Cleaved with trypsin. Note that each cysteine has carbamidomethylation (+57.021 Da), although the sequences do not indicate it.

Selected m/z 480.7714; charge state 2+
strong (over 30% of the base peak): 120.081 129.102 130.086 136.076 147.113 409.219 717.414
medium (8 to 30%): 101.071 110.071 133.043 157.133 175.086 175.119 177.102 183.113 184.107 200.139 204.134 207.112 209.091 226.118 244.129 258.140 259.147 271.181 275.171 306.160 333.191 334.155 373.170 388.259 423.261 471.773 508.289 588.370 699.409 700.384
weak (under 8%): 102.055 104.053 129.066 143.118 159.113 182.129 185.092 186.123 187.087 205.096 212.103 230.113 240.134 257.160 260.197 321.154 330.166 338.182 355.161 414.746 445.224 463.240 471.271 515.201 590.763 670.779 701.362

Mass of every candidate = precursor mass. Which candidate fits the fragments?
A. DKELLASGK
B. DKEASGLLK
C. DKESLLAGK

Choose C, DKESLLAGK.

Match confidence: very high, 99%
Interpreted peaks: 102.06: immonium E, 129.10: y1-H2O, 130.09: y1-NH3, 147.11: y1, 186.12: y2-H2O, 204.13: y2, 226.12: b2-H2O, 244.13: b2, 257.16: y3-H2O, 275.17: y3, 330.17: int ESL, 355.16: b3-H2O, 373.17: b3, 388.26: y4, 414.75: y8-NH3++, 423.26: y8++, 471.77: precursor-H2O++, 588.37: y6, 699.41: y7-H2O, 700.38: y7-NH3, 717.41: y7